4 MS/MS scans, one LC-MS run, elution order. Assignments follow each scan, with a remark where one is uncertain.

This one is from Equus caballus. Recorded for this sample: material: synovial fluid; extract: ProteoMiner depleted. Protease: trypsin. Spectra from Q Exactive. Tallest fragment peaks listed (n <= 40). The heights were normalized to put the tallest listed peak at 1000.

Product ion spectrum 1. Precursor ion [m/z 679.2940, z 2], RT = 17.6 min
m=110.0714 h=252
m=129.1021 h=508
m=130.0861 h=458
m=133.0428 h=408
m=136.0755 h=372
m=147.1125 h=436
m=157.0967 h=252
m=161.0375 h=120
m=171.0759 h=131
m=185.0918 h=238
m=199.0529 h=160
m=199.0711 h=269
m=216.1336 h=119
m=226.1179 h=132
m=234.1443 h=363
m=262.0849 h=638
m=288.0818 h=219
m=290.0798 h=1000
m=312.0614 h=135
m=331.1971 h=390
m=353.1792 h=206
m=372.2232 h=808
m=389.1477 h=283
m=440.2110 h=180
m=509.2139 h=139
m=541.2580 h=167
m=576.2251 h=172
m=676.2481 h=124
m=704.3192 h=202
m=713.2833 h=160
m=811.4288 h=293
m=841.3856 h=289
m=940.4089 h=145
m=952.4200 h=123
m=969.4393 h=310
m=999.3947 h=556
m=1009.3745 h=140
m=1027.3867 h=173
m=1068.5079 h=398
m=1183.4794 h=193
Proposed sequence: not identified

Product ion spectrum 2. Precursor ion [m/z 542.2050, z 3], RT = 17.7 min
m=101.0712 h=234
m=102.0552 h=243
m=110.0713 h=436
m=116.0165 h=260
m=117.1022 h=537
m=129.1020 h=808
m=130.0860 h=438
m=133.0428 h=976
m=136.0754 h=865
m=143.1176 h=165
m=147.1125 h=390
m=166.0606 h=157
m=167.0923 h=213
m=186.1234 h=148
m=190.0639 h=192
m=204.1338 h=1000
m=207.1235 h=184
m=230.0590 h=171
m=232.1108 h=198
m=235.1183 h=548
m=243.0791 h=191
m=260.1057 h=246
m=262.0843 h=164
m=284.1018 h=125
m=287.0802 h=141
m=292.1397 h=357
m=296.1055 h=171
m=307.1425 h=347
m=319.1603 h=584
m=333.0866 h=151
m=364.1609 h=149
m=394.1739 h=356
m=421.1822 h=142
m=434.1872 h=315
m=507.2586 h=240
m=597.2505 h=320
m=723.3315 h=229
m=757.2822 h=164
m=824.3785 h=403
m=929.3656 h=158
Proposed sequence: (+57.02)-C(+57.02)DPHEATC(+57.02)YDDGK
Match confidence: 70%
Other candidates: something else, probability 30%
Annotation: 102.0552 [immonium E], 110.0713 [immonium H], 129.1020 [y1-H2O], 130.0860 [y1-NH3], 133.0428 [immonium C(cam)], 136.0754 [immonium Y], 147.1125 [y1], 186.1234 [y2-H2O], 190.0639 [a1], 204.1338 [y2], 284.1018 [b4(2+)], 319.1603 [y3], 333.0866 [b2], 364.1609 [int. PHE], 434.1872 [y4], 597.2505 [y5], 757.2822 [y6], 929.3656 [y8]

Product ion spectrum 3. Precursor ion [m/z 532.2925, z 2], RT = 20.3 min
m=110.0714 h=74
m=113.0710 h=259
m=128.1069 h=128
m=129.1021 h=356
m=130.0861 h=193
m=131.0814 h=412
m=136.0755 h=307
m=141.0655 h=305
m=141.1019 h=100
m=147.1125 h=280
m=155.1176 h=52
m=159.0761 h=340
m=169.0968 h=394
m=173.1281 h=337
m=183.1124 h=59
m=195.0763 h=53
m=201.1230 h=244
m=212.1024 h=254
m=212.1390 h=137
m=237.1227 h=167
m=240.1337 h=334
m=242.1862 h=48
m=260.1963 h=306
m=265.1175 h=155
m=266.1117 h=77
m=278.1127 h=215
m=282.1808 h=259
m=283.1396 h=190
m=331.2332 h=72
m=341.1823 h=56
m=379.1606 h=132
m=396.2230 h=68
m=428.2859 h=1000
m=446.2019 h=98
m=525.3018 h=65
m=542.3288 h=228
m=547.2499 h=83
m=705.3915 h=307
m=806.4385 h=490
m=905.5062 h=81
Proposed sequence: EKTFGGSPLK
Match confidence: 90%
Other candidates: none
Modifications: none
Error: -0.5 ppm
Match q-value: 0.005
Residues whose order the peaks leave open: E1-K2, F4-P8
Annotation: 129.1021 [y1-H2O], 130.0861 [y1-NH3], 147.1125 [y1], 240.1337 [b2-H2O], 242.1862 [y2-H2O], 260.1963 [y2], 341.1823 [b3-H2O], 705.3915 [y7], 806.4385 [y8]

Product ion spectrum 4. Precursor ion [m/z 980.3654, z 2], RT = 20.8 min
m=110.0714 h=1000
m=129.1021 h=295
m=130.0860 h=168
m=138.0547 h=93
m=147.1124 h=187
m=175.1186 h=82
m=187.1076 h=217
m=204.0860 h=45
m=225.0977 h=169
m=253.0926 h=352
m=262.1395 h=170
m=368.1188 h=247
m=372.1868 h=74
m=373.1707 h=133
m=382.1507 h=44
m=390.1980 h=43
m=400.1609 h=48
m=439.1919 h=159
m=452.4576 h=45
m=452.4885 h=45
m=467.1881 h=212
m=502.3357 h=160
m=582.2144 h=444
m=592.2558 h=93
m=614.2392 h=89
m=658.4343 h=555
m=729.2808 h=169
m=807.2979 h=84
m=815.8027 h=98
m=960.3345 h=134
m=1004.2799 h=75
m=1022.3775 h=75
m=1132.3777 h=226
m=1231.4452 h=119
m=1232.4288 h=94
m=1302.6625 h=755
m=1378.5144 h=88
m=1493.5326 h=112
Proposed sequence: DVDHDFVGDAC(+57.02)DSDQDK plus a sodium ion in place of a proton (+21.982 Da), site not determined
Match confidence: 90%
Other candidates: none
Annotation: 110.0714 [immonium H], 129.1021 [y1-H2O], 130.0860 [y1-NH3], 147.1124 [y1], 187.1076 [a2], 225.0977 [int. DH-CO], 253.0926 [int. DH], 262.1395 [y2], 368.1188 [int. DHD], 372.1868 [y3-H2O], 373.1707 [y3-NH3], 390.1980 [y3], 400.1609 [int. HDF], 439.1919 [a4], 467.1881 [b4], 582.2144 [b5], 592.2558 [y5], 729.2808 [b6], 807.2979 [y14-NH3(2+)], 815.8027 [y14(2+)], 960.3345 [y8], 1132.3777 [y10], 1378.5144 [y12], 1493.5326 [y13]